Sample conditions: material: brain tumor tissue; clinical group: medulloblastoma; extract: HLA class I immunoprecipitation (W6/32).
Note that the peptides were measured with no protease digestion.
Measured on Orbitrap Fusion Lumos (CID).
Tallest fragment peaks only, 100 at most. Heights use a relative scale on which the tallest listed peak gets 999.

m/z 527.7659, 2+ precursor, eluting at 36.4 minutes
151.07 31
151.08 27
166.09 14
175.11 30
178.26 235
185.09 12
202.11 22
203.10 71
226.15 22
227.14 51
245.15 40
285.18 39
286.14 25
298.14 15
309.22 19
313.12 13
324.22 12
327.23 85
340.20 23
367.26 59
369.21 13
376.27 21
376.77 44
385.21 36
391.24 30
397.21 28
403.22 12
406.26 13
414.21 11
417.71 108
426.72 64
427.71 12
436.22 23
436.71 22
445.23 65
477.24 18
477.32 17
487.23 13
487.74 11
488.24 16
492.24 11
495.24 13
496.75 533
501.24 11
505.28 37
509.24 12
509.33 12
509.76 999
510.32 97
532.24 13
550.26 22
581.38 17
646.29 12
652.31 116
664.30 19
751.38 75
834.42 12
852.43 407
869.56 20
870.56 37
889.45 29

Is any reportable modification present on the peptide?
Yes; oxidation on M5.

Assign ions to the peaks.
166.09 = y1 +F | 391.24 = y3 +PK | 505.28 = y4 +N | 652.31 = y5 +M[Oxidation] | 751.38 = y6 +V | 852.43 = y7 +T | 426.72 = y7^2 | 477.24 = y8^2 +T | 203.10 = b2 +TT | 403.22 = b4 +TV | 550.26 = b5 +M[Oxidation] | 664.30 = b6 +N | 889.45 = b8 +PK | 445.23 = b8^2 | 834.42 = y7-H2O | 417.71 = y7-H2O^2 | 185.09 = b2-H2O | 286.14 = b3-H2O | 385.21 = b4-H2O | 532.24 = b5-H2O | 646.29 = b6-H2O | 436.22 = b8-H2O^2 | 436.71 = b8-NH3^2 | 175.11 = a2 | 340.20 = int NPK | 487.23 = int M[Oxidation]NPK

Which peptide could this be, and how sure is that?
TTTVM[Oxidation]NPKF (99%)